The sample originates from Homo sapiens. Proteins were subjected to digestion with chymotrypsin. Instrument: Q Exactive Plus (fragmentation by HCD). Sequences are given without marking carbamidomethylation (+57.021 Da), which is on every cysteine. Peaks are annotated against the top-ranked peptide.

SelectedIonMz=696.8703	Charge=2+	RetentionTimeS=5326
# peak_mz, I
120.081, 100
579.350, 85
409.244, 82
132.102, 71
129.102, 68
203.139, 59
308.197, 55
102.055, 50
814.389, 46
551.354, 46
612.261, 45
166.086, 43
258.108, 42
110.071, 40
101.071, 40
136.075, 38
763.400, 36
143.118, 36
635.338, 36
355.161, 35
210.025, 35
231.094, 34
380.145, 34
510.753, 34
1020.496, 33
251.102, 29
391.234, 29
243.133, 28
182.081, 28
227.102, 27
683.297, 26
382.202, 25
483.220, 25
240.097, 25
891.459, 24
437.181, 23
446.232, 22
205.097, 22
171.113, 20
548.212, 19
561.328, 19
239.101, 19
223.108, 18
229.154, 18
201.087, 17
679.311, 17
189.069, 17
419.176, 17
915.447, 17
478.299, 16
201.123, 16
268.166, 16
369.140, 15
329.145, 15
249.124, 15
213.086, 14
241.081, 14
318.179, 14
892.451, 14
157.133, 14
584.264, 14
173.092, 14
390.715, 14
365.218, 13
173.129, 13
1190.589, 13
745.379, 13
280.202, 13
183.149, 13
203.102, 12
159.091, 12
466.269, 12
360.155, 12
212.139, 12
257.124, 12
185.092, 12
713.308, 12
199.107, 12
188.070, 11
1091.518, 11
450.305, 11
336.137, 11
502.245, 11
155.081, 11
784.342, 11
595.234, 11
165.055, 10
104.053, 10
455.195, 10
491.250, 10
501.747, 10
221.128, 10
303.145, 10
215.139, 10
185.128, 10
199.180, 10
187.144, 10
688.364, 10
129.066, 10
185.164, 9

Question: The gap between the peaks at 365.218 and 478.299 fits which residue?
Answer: The residue matching the gap of 113.081 is leucine or isoleucine (L/I), residue mass 113.084.

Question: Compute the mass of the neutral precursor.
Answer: By the relation M = (m/z − 1.00728) × 2, M is 1391.726 Da.

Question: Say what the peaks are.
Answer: 132.10 y1, 203.14 y2, 814.39 y7, 915.45 y8, 171.11 b2, 268.17 b3, 365.22 b4, 478.30 b5, 579.35 b6, 185.13 y2-H2O, 143.12 a2, 450.31 a5, 551.35 a6, 688.36 precursor-NH3++, 101.07 imm(Q), 102.06 imm(E)

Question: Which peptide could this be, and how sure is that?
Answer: GLPPLTPEQQEAL (0.99)